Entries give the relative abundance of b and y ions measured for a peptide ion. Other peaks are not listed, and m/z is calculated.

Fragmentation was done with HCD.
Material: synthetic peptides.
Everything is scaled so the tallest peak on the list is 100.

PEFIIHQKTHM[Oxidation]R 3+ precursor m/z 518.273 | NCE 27
175.119 3 y1
227.103 33 b2
374.171 10 b3
408.711 7 y6++
433.232 7 b7++
477.240 17 y7++
487.255 7 b4
497.279 53 b8++
533.782 17 y8++
560.261 10 y4
590.324 17 y9++
663.859 100 y10++
688.356 10 y5
728.380 53 y11++
737.398 7 b6
816.414 7 y6

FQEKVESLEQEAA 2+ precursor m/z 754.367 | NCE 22
161.092 9 y2
276.134 16 b2
290.135 7 y3
405.177 5 b3
418.193 13 y4
533.272 3 b4
545.774 7 b9++
547.236 10 y5
609.804 30 b10++
632.340 10 b5
660.320 17 y6
674.325 100 b11++
680.833 2 y12++
709.844 54 b12++
747.352 8 y7
761.383 23 b6
848.415 5 b7
876.395 5 y8
961.499 21 b8
1090.542 26 b9
1103.558 4 y10
1218.600 13 b10
1232.600 7 y11
1347.643 5 b11

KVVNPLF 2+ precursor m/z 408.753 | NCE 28
166.086 35 y1
221.145 1 b4++
228.171 1 b2
269.671 4 b5++
279.170 2 y2
327.239 4 b3
376.223 3 y3
441.282 100 b4
538.335 36 b5
651.419 16 b6

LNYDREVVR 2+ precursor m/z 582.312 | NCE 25
175.119 51 y1
228.134 15 b2
274.187 4 y2
329.703 100 y5++
373.256 15 y3
387.217 3 y6++
391.198 2 b3
445.722 2 b7++
468.749 4 y7++
502.298 5 y4
506.225 3 b4
525.770 5 y8++
658.399 4 y5
662.326 3 b5
791.368 8 b6
890.437 7 b7
989.505 32 b8

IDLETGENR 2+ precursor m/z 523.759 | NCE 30
175.119 17 y1
229.118 60 b2
289.162 13 y2
342.202 13 b3
409.704 3 y7++
418.204 5 y3
467.217 2 y8++
471.245 2 b4
475.226 33 y4
576.274 100 y5
705.316 70 y6
818.400 76 y7
933.427 74 y8